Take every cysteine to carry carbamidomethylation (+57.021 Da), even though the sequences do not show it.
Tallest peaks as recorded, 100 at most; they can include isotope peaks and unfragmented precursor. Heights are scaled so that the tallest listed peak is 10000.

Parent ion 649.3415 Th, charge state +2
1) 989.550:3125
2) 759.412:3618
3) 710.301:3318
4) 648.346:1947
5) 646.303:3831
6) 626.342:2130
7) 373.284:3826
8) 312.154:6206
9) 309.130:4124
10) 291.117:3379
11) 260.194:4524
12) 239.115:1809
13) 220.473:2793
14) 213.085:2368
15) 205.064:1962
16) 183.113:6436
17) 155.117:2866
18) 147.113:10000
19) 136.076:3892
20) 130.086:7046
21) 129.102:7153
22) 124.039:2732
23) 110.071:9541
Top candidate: NGHTEATVDLLK - 90%
Molecular formula: C55H92N16O20 | Calculated monoisotopic mass: 1296.6674 Da | Cleavages seen: 4 of 11 | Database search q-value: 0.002 | Source protein: Riboflavin biosynthesis protein RibBA (ribAB, A0A0H2UN41) | Location: 140-151 | Organism: Streptococcus pneumoniae | Neutral mass: 1296.668 Da | Residues the ladder does not order: N1-H3, T4-D9
Labelled peaks: 110.071 [imm(H)], 129.102 [y1-18], 130.086 [y1-17], 147.113 [y1], 239.115 [internal HT], 260.194 [y2], 291.117 [b3-18], 309.130 [b3], 373.284 [y3], 989.550 [y9]

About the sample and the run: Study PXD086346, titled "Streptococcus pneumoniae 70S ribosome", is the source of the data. Organism of origin: Streptococcus pneumoniae TIGR4. Sample conditions: strain: TIGR4; material: purified 70S ribosome; extract: in-gel trypsin digest, three gel slices. enzyme=trypsin. The instrument used was Q Exactive HF.